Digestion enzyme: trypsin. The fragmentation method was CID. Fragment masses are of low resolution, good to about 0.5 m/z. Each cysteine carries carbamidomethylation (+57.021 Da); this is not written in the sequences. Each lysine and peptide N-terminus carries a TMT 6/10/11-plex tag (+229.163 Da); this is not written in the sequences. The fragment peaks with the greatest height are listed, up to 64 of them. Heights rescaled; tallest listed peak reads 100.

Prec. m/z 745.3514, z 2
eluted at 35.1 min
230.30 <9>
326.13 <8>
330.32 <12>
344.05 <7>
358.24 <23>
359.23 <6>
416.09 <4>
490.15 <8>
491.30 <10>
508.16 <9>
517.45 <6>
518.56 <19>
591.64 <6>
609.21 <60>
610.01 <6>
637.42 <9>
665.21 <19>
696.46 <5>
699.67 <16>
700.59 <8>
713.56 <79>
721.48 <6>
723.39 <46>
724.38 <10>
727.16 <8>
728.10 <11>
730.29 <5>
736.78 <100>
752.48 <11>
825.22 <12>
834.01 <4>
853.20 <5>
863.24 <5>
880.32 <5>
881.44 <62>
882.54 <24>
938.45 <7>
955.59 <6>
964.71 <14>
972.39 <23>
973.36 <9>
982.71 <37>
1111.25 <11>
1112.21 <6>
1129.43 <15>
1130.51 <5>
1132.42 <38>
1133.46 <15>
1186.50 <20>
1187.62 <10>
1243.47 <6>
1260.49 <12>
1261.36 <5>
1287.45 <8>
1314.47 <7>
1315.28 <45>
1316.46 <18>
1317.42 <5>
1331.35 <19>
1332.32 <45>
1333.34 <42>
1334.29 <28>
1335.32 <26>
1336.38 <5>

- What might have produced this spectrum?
  QCFSETFGER - 99%

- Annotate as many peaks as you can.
  508.16 (y4), 609.21 (y5), 825.22 (y7), 972.39 (y8), 1132.42 (y9), 358.24 (b1), 665.21 (b3), 752.48 (b4), 881.44 (b5), 1129.43 (b7), 1186.50 (b8), 1315.28 (b9), 344.05 (y3-NH3), 491.30 (y4-NH3), 863.24 (b5-H2O), 330.32 (a1), 637.42 (a3), 1287.45 (a9), 490.15 (a2 or y4-H2O), 736.78 (precursor-H2O(2+)), 359.23 (b1+i), 610.01 (y5+i), 882.54 (b5+i), 973.36 (y8+i), 1130.51 (b7+i), 1133.46 (y9+i), 1187.62 (b8+i), 1316.46 (b9+i)